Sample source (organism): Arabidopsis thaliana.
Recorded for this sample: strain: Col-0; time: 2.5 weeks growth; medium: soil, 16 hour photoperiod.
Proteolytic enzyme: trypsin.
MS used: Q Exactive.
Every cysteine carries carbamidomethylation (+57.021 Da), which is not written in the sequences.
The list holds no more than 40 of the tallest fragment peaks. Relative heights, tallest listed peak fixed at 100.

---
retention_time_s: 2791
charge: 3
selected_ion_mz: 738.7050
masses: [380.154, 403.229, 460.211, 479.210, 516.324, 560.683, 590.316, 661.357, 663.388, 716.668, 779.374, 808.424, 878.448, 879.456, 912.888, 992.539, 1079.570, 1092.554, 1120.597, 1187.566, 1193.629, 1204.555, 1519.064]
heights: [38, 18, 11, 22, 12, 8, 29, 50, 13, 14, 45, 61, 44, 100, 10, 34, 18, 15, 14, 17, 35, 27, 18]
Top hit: SYEVLATDAANSLAFALQDSK [90%]
Mods: none
Formula: C97H152N24O35
Monoisotopic mass: 2213.0852 Da
Precursor error: +3.6 ppm
Matched intensity: 59%
Bonds covered: 8 of 20
Measured neutral mass: 2213.093 Da
Residues the ladder does not order: S1-V4, L5-A10, L17-K21
Annotation: 460.211 y4-NH3, 479.210 b4, 590.316 y5, 661.357 y6, 808.424 y7, 879.456 y8, 992.539 y9, 1079.570 y10, 1193.629 y11, 1204.555 b12-H2O